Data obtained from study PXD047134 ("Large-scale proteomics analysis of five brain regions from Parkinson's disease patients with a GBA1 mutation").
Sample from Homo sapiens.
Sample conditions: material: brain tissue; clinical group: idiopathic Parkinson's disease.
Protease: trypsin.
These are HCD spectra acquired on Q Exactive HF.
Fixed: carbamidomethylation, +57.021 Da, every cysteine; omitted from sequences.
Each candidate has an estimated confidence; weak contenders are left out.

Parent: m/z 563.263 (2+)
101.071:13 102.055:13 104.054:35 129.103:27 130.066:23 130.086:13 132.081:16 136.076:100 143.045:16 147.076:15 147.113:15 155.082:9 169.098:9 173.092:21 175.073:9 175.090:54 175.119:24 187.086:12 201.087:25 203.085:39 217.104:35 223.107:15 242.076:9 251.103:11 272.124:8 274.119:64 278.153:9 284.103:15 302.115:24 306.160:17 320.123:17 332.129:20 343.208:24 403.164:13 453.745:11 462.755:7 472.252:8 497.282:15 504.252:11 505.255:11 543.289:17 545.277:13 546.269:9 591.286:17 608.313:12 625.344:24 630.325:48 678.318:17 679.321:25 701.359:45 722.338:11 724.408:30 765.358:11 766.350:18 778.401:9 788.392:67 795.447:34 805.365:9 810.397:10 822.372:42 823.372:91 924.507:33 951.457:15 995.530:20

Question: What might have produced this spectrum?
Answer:
1. SSYSASAEPAR 99%

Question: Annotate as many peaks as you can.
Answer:
- imm. Y, 136.08
- y8, 788.39
- y6, 630.33
- y7, 701.36
- y3, 343.21
- y1, 175.12
- b3-H2O, 320.12
- y5, 543.29
- a2, 147.08
- y9, 951.46
- imm. E, 102.06
- b2, 175.07
- y4, 472.25

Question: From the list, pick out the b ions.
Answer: b2.

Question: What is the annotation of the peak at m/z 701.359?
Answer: The m/z 701.359 peak is y7, meaning the last 7 residues (ASAEPAR), charge 1+.